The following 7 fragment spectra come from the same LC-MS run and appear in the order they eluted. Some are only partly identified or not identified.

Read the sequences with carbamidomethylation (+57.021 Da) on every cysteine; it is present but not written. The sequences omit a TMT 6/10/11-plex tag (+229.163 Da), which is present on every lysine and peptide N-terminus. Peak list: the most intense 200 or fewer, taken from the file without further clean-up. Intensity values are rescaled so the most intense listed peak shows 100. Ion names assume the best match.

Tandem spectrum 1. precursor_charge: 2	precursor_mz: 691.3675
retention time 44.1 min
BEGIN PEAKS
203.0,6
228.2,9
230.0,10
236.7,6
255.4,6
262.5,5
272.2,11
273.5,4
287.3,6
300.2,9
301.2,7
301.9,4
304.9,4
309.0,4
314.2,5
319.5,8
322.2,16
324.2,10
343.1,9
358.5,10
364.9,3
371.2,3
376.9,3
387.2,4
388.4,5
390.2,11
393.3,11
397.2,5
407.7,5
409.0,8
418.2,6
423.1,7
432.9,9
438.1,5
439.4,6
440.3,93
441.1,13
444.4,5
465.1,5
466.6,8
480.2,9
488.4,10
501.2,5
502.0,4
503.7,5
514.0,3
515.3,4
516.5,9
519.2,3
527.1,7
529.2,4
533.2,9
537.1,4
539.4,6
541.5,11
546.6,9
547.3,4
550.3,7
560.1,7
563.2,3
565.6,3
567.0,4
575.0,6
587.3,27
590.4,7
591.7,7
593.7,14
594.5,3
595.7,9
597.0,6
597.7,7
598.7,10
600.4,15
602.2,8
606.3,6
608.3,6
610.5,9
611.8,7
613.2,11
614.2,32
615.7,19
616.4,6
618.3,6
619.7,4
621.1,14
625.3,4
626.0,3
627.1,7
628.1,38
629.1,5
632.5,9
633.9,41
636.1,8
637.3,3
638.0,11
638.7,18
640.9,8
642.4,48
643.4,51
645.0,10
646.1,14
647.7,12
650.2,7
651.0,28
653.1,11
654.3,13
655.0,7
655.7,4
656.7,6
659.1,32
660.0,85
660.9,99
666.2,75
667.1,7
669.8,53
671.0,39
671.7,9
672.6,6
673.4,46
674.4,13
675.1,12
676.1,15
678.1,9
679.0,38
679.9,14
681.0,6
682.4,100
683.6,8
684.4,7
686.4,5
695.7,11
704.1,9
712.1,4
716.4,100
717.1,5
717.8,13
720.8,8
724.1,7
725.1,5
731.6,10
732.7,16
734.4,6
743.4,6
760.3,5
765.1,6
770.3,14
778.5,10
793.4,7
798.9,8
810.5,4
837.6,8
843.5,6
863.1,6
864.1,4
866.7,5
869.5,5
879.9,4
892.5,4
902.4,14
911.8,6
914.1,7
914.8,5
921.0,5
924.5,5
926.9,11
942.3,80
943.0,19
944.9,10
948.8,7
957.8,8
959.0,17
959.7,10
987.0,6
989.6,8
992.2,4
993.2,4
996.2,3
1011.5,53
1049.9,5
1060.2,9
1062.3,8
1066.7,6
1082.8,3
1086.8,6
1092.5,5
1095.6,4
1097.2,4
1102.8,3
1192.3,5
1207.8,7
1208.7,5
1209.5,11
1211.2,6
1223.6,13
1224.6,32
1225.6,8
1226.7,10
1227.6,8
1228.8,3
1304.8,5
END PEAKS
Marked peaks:
y2 272.2
y3 343.1
y4 440.3
y6 666.2
y11 1095.6
b1 287.3
b5 587.3
b6 716.4
b8 942.3
b8-H2O 924.5
b10-H2O 1092.5
prec-H2O^2 682.4
y4+i 441.1
y6+i 667.1
Shortlist: {"GTGAAEPEPAPR": "fairly high, 95%"}

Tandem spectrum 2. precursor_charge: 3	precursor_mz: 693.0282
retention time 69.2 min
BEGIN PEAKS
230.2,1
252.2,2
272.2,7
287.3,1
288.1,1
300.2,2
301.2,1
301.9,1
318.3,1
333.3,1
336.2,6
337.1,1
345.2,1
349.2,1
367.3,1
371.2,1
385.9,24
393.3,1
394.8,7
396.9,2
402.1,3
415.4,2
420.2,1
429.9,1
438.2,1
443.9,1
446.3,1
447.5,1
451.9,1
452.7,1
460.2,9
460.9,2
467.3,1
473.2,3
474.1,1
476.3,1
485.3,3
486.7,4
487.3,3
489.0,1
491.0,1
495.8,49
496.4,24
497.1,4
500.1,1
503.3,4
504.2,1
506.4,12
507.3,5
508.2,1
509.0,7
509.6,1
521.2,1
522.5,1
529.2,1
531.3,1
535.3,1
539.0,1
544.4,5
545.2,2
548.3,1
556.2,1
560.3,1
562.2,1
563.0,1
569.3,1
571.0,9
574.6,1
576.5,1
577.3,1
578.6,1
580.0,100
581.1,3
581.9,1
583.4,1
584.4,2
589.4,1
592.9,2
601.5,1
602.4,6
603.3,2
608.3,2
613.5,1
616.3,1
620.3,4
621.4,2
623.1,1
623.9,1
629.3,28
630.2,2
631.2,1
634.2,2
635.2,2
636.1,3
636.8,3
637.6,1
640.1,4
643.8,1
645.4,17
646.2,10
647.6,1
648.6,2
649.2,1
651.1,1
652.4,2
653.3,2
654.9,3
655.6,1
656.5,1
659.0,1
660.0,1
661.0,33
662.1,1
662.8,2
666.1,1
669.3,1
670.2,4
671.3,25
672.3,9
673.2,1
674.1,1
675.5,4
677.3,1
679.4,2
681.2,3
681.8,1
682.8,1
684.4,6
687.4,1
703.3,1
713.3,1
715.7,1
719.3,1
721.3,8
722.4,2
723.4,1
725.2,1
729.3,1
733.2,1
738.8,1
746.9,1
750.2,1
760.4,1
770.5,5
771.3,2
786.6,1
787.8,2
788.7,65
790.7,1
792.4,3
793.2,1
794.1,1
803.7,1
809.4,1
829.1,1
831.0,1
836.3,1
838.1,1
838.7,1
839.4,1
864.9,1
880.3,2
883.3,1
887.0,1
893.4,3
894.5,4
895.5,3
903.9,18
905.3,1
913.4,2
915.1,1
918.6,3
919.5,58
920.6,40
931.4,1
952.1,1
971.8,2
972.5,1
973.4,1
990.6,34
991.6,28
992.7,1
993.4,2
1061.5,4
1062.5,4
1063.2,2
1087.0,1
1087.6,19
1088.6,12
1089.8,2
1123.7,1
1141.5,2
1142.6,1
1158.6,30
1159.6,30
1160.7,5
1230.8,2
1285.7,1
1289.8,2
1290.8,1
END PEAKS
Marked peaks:
y2 272.2
y4 506.4
y5 620.3
y6 721.3
y7 792.4
y8 893.4
y9 990.6
y9^2 495.8
y10 1061.5
y11 1158.6
y11^2 580.0
y12^2 645.4
b3 503.3
b7 919.5
b7^2 460.2
b9 1087.6
b9^2 544.4
b16^2 903.9
y11-H2O^2 571.0
b3-H2O 485.3
b6-H2O 770.5
b3+i 504.2
y4+i 507.3
y6+i 722.4
b6-H2O+i 771.3
b7+i 920.6
b9+i 1088.6
Shortlist: {"GDTVSVMPAPTATNPHPR": "high, 99%"}

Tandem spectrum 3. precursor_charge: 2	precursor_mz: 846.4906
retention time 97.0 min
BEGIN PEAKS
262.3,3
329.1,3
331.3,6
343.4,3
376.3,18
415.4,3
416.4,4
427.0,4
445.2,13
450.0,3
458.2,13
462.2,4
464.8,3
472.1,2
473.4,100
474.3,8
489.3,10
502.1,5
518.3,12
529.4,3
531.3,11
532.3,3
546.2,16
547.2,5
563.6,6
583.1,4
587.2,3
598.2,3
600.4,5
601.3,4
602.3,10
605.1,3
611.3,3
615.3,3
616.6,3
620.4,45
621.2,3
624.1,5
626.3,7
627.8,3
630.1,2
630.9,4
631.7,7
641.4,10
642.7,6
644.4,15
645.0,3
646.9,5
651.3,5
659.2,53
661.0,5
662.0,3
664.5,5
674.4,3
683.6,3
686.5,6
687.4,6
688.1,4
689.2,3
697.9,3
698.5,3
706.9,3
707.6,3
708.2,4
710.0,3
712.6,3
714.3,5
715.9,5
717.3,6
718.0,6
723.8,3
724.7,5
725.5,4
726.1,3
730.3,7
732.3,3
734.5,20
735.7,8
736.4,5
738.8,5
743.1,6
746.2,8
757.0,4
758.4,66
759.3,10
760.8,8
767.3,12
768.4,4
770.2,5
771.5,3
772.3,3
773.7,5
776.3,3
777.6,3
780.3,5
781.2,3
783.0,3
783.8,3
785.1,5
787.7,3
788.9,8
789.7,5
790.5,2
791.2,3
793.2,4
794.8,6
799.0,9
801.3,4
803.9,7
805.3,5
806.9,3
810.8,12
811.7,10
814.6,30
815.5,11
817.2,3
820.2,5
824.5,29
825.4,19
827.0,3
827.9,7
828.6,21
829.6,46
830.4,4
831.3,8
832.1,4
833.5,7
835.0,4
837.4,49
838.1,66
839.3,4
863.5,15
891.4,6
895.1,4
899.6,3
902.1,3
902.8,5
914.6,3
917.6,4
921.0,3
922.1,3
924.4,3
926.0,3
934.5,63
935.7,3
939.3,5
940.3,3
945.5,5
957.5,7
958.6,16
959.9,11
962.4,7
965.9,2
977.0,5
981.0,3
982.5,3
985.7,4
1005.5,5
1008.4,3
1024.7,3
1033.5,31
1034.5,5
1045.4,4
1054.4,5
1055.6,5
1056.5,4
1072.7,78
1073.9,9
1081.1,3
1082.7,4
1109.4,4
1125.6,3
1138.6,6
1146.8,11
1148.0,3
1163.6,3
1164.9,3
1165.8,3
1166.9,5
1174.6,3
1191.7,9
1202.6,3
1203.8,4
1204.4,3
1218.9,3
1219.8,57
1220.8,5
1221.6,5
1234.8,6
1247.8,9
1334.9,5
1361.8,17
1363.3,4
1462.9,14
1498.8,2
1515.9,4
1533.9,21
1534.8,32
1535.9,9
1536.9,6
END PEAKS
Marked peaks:
y1 376.3
y2 473.4
y3 620.4
y4 734.5
y5 863.5
y6 934.5
y7 1033.5
y8 1146.8
y9 1247.8
y10 1361.8
b1 331.3
b2 445.2
b3 546.2
b5 758.4
b6 829.6
b7 958.6
b8 1072.7
b9 1219.8
y6-NH3 917.6
b4-H2O 641.4
b9-NH3 1202.6
a3 518.3
prec-H2O^2 837.4
y2+i 474.3
b3+i 547.2
b5+i 759.3
b6+i 830.4
y7+i 1034.5
b8+i 1073.9
y8+i 1148.0
b9+i 1220.8
Shortlist: {"TNTLVAQ(deam)NFPK": "medium, 70%", "TNTLVAQN(deam)FPK": "very low, 25%"}
The doubt is over which residue is modified.

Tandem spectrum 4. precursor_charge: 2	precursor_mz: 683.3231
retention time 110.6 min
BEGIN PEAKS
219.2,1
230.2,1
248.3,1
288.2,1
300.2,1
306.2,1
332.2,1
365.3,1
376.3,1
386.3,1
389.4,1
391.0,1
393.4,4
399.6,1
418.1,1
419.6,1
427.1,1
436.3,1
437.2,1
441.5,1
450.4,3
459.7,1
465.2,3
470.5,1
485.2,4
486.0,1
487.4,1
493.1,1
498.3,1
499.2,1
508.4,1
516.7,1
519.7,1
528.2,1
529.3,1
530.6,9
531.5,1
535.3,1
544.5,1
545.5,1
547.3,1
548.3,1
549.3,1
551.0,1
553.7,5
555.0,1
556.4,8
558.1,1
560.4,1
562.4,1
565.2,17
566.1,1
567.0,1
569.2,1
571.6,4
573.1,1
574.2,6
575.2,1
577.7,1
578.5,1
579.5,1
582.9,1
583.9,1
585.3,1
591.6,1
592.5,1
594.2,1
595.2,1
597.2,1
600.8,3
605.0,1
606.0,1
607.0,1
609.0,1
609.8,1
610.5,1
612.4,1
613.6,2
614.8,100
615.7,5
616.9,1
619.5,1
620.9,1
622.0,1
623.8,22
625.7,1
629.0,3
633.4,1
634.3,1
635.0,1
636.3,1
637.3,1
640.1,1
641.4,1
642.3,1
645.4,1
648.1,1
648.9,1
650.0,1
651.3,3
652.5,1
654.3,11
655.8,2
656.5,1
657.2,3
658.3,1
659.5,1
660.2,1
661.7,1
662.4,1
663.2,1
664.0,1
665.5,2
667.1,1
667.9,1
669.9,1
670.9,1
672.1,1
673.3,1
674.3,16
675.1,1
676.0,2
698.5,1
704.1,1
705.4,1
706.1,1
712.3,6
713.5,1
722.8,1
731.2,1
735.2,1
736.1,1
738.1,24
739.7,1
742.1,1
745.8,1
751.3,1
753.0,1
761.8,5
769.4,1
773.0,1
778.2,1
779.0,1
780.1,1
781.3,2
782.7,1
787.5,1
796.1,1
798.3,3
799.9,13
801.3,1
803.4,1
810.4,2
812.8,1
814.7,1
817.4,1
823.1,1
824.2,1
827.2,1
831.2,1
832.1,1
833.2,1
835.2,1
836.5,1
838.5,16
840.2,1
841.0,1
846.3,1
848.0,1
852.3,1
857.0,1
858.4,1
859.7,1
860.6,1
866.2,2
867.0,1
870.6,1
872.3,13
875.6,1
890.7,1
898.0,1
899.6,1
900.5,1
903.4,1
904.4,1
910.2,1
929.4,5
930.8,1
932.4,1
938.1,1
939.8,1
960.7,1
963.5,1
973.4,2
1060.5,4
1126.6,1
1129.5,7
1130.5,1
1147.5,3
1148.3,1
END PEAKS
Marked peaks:
y6 654.3
y8 810.4
y9 973.4
b1 393.4
b2 556.4
b3 613.6
b4 712.3
b6 929.4
b7 1060.5
b8 1147.5
b8-H2O 1129.5
prec-H2O^2 674.3
b4+i 713.5
b8-H2O+i 1130.5
Shortlist: {"YYGVGCMSVT": "fairly high, 90%"}

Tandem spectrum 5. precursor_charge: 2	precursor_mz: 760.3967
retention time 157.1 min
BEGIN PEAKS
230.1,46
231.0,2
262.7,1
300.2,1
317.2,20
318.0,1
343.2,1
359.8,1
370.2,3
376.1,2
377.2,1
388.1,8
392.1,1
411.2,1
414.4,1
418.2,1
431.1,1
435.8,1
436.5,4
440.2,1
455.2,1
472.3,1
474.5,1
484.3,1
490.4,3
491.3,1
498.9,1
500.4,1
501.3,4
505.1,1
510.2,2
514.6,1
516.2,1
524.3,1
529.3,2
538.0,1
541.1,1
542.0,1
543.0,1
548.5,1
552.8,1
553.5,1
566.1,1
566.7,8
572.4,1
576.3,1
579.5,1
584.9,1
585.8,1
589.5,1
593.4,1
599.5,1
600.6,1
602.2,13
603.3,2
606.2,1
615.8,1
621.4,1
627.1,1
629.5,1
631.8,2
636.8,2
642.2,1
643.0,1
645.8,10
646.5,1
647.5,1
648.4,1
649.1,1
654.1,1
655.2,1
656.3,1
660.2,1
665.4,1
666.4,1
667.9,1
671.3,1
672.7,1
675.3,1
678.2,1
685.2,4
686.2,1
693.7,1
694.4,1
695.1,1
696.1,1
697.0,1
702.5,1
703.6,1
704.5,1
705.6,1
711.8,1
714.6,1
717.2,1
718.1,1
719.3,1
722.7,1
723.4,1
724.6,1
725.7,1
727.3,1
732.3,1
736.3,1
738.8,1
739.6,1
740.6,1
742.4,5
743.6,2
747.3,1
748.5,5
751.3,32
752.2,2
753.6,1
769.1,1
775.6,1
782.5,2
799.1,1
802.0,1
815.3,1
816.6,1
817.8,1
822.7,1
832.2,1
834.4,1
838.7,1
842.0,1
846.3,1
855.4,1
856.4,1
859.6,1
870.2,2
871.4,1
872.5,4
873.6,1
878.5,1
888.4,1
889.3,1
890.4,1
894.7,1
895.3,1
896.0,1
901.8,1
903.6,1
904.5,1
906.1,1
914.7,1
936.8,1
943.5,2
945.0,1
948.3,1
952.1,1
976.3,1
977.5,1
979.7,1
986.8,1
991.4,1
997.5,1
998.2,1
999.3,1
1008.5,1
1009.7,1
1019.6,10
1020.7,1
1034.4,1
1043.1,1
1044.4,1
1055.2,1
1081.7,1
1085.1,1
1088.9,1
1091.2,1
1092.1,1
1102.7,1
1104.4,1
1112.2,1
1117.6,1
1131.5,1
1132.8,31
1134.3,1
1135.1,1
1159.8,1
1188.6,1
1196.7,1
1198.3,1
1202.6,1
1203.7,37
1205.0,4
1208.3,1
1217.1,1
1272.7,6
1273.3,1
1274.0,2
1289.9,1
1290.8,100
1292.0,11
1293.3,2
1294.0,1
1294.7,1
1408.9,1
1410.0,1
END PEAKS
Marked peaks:
y2 230.1
y3 317.2
y4 388.1
y5 501.3
b6 872.5
b7 1019.6
b8 1132.8
b9 1203.7
b10 1290.8
y4-H2O 370.2
b10-H2O 1272.7
prec-H2O^2 751.3
b6+i 873.6
b7+i 1020.7
Shortlist: {"LADLDDFIASPN": "high, 99%"}

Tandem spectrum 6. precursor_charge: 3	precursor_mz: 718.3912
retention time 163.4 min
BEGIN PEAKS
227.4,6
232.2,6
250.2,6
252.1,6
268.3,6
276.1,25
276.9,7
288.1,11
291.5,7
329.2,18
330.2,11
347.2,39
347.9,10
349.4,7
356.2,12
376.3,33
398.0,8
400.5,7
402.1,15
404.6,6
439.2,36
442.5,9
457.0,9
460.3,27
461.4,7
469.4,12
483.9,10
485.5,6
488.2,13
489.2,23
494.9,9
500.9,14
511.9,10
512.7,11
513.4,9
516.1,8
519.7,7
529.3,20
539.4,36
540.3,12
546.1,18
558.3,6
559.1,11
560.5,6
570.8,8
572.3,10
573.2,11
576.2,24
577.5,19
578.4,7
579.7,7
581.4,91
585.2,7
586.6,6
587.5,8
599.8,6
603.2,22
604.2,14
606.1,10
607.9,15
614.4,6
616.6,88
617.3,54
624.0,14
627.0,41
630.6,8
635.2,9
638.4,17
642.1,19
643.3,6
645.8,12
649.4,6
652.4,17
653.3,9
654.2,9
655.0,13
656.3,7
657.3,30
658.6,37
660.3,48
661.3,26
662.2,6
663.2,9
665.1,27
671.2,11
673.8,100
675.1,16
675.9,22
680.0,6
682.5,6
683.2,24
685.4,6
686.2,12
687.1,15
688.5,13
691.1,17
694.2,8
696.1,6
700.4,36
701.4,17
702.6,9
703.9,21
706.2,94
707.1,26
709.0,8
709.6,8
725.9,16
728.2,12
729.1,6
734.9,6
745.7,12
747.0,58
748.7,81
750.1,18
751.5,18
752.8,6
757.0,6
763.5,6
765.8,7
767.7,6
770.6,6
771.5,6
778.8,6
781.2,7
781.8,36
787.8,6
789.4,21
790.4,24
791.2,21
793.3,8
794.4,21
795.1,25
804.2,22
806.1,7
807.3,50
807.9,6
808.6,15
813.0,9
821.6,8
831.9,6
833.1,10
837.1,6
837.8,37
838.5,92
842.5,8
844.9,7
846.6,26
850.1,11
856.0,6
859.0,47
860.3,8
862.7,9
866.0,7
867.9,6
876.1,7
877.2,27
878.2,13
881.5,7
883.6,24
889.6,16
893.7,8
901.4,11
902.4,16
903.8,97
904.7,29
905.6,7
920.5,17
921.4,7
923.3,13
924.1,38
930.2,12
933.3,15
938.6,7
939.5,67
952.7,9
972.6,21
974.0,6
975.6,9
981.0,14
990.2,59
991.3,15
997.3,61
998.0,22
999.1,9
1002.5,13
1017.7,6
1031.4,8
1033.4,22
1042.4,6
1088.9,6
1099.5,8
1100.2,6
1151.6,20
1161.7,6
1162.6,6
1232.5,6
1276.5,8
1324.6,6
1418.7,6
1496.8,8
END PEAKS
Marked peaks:
y2 276.1
y3 347.2
y4 460.3
y5 573.2
y6 660.3
y7 807.3
y8 920.5
y15^2 831.9
b3 603.2
b6 975.6
b8 1161.7
b8^2 581.4
b9 1232.5
b9^2 616.6
b10^2 673.8
b11^2 747.0
b14^2 903.8
y7-H2O 789.4
b13-H2O^2 837.8
b12^2 or y7-NH3 790.4
y4+i 461.4
y6+i 661.3
y8+i 921.4
Shortlist: {"M(ox)LIDQEDAALFSLLATR as its M+1 isotope": "fairly high, 90%"}

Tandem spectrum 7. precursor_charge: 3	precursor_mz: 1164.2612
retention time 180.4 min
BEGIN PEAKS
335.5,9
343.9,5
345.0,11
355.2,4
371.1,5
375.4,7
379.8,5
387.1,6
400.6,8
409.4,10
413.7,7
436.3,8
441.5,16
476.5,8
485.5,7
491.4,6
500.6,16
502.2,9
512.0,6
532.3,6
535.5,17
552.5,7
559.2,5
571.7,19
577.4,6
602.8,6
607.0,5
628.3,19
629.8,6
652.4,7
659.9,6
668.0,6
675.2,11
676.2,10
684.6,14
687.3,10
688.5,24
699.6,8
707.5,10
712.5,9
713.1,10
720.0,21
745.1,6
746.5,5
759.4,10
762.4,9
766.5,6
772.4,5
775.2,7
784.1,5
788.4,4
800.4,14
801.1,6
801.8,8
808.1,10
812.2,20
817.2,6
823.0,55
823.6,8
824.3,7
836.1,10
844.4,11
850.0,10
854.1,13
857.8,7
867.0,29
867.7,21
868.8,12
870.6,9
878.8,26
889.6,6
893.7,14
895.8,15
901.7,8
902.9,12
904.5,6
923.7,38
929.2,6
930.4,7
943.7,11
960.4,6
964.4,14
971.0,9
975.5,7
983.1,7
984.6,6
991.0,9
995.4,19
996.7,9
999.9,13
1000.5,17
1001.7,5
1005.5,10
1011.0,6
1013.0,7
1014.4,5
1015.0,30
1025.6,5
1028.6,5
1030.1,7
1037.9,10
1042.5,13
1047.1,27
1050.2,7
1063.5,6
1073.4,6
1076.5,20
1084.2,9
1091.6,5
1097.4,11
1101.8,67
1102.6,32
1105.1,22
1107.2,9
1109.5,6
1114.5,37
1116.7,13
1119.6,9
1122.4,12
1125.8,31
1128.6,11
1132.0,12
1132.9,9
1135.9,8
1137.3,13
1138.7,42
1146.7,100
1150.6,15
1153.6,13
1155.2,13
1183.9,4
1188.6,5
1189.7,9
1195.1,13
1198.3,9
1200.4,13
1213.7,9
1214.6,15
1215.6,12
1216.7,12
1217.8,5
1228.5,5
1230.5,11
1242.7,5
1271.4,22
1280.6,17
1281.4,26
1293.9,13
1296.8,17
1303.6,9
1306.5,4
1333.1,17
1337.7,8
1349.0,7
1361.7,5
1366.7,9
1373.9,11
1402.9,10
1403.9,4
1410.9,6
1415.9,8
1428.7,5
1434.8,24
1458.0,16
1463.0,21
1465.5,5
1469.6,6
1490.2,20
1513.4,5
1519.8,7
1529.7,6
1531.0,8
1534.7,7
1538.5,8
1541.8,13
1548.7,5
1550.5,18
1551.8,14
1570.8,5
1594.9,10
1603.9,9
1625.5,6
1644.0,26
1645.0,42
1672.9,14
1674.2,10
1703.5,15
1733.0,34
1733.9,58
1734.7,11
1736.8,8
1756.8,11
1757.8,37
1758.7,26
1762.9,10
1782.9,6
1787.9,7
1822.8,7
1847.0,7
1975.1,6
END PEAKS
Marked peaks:
y12 1434.8
y13^2 746.5
y16 1733.0
y16^2 867.0
y17^2 923.7
y20^2 1073.4
b14 1644.0
b18^2 999.9
b24^2 1293.9
y5-NH3 712.5
b2-H2O 485.5
b8 or y9 1101.8
Shortlist: {"LCALIEATGDADAIIPSGGGYLPTSSFYLMR as its M+2 isotope": "fairly high, 85%"}

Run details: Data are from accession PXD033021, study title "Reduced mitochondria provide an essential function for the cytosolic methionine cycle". The material is from Paratrimastix pyriformis. Peptides were generated by digestion with trypsin. Fragmentation: CID; instrument: Orbitrap Fusion. Fragment m/z values are accurate only to about 0.5.